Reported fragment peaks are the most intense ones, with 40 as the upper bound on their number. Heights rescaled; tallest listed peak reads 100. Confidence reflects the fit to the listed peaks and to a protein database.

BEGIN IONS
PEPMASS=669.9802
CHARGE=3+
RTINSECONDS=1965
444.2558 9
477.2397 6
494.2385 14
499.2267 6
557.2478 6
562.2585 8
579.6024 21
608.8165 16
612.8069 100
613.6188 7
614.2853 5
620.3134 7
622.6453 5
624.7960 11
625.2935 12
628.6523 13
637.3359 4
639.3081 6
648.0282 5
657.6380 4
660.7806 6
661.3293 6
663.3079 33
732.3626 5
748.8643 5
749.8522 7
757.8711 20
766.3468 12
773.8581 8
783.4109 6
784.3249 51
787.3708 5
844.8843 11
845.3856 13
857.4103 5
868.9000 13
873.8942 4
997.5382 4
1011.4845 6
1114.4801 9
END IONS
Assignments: y4 = 477.24, y8 = 857.41, y10 = 1011.48, y12²⁺ = 612.81, y15²⁺ = 787.37, y16²⁺ = 844.88, b6 = 784.32, b8²⁺ = 499.23, b11²⁺ = 624.80, b14²⁺ = 766.35, b16²⁺ = 873.89, b11²⁺ M+1 = 625.29, y16²⁺ M+1 = 845.39
What it could be: {"YRDSFDGRGPPGPESQSR": "probable, 90%"}
PTMs: none
Calculated mass: 2006.9195 Da
Precursor error: -0.3 ppm
Explained intensity: 49%
From protein: Nuclear receptor coactivator 5 (Ncoa5, Q91W39)
Position in protein: 148-165
Measured neutral mass: 2006.919 Da

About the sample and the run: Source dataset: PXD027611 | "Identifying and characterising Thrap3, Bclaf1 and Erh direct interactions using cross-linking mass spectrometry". The sample derives from Mus musculus. The sample: strain: mouse embryonic stem cells; material: nuclear extract; treatment: DSSO cross-linking; extract: anti-ARID1A immunoprecipitation, high-pH reversed-phase fractionated. Enzyme: trypsin. Tandem mass spectra were obtained on Orbitrap Fusion Lumos by means of CID fragmentation.